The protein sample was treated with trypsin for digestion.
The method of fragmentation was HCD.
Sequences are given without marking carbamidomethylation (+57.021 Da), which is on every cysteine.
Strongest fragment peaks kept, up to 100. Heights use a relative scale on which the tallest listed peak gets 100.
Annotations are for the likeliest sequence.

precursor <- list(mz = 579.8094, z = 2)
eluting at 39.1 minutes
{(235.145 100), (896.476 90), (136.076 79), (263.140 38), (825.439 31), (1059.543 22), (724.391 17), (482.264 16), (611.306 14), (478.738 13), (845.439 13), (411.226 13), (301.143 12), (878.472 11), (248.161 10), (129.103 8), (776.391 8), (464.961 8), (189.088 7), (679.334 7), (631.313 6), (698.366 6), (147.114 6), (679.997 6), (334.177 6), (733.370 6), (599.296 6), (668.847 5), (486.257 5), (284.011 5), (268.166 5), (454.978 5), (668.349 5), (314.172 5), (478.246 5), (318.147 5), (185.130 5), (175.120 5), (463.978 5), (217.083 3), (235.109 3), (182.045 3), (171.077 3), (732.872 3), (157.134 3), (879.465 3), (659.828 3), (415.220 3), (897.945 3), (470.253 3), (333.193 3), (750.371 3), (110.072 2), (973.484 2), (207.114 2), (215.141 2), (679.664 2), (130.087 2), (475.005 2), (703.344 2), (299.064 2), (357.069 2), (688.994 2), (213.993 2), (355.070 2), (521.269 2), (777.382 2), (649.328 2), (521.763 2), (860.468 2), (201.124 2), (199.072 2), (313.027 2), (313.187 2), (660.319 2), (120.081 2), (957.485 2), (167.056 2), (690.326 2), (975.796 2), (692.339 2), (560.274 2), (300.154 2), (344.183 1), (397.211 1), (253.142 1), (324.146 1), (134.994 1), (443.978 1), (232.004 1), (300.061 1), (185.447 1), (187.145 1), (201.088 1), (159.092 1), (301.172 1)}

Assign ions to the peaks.
129.103 = y(1)-H2O, 130.087 = y(1)-NH3, 136.076 = imm Y, 147.114 = y(1), 187.145 = int. TL-CO, 201.088 = int. EA, 207.114 = int. YA-CO, 215.141 = int. TL, 235.109 = int. YA, 235.145 = a(2), 248.161 = y(2), 263.140 = b(2), 314.172 = int. LEA, 334.177 = b(3), 344.183 = int. TLE, 411.226 = y(3), 415.220 = int. ATLE, 482.264 = y(4), 521.269 = y(9)-H2O(2+), 521.763 = y(9)-NH3(2+), 611.306 = y(5), 724.391 = y(6), 825.439 = y(7), 878.472 = y(8)-H2O, 896.476 = y(8), 1059.543 = y(9)

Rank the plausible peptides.
VYATLEAYTK
How sure: confident
Close rivals: none close

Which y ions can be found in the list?
y1, y2, y3, y4, y5, y6, y7, y8 and y9.